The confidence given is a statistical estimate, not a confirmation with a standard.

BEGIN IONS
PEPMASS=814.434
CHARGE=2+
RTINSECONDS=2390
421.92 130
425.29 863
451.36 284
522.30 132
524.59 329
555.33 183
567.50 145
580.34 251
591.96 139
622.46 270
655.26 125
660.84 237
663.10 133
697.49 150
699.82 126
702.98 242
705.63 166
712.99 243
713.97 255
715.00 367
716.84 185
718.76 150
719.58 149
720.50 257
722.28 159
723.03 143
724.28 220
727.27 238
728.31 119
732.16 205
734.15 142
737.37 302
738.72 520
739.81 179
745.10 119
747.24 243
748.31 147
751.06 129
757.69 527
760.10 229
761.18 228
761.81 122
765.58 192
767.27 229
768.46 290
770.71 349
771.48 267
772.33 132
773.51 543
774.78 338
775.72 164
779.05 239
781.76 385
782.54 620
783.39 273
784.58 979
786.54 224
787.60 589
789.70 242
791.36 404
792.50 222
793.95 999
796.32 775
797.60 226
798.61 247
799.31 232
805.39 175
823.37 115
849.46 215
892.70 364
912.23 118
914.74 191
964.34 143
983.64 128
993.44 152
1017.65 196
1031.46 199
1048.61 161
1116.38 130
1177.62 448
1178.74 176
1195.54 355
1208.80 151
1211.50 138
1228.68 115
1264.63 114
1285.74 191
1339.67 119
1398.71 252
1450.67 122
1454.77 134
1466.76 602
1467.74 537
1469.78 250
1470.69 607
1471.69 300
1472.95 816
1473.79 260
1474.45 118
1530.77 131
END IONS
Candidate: (+42.01)-AAASGYTDLREK(+304.21) (0.90)
Mods: acetylation on the N-terminus and a TMTpro tag on K12 | Bonds covered: 5 of 11 | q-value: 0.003 | Protein match: RNA demethylase ALKBH5 (ALKBH5, Q6P6C2) | Stretches of unproven order: A1-S4, Y6-D8, L9-R10
What each peak is:
- b11, 1177.62
- y1, 451.36
- y2, 580.34
- y4, 849.46
- b10-NH3, 1031.46
- y8, 1285.74
- b11 M+1, 1178.74
- precursor-H2O 2+, 805.39
- b10 or y6-NH3, 1048.61
- y7, 1228.68

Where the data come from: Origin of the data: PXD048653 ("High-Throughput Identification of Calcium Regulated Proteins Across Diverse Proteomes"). Sample source (organism): Homo sapiens. Conditions of this sample: strain: HEK293T; material: cell lysate, soluble fraction after heating; treatment: thermal gradient 42-62 °C (PISA); fraction: 3. Enzyme: trypsin. Note that the data were acquired on Orbitrap Eclipse with CID fragmentation. MS2 resolution: low (0.5 m/z tolerance).